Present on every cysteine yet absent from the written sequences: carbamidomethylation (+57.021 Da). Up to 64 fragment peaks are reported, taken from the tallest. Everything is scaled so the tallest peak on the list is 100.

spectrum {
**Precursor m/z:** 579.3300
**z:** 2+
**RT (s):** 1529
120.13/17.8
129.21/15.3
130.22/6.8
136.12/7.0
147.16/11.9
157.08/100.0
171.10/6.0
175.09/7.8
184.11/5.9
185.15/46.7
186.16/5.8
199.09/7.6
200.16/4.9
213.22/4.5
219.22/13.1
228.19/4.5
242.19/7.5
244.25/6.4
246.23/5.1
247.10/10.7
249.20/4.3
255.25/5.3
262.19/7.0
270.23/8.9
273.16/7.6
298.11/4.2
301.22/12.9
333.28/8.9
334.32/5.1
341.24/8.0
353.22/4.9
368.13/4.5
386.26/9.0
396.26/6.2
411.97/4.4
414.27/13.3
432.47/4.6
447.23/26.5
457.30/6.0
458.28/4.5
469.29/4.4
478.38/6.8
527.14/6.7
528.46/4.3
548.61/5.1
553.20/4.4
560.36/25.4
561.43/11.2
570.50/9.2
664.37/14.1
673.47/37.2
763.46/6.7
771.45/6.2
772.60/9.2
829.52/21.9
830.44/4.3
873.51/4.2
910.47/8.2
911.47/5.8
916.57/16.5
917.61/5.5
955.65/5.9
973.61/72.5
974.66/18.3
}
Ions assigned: 157.08: a2 | 973.61: y10 | 185.15: b2 | 673.47: y6 | 447.23: y4 | 560.36: y5 | 829.52: y8 | 974.66: y10 M+1 | 916.57: y9 | 129.21: y1-H2O | 301.22: a4 | 147.16: y1 | 561.43: y5 M+1 | 772.60: y7 | 570.50: precursor-H2O²⁺ | 386.26: b5 | 333.28: y3 | 242.19: b3 | 262.19: y2 | 244.25: y2-H2O | 457.30: a6 | 955.65: y10-H2O | 917.61: y9 M+1 | 830.44: y8 M+1
Candidates:
- ALGSGVIINADK (confidence 99%)
Modified residues: none
Calculated mass: 1156.6452 Da
Mass error: +0.2 ppm
Bonds covered: 10 of 11
Protein: Probable serine protease do-like (degP, P57322)
Precursor neutral mass: 1156.645 Da
Order taken from the database: A1-L2

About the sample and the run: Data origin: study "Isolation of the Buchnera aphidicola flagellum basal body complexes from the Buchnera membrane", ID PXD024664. The sample is from Buchnera aphidicola str. APS (Acyrthosiphon pisum). Sample conditions: strain: APS (symbiont of Acyrthosiphon pisum); material: Buchnera cells isolated from pea aphids; host: Acyrthosiphon pisum line LSR1, 4th instar. Digestion protease: trypsin. Instrument | Orbitrap Fusion. Fragments were measured at unit resolution, so match them within 0.5 m/z.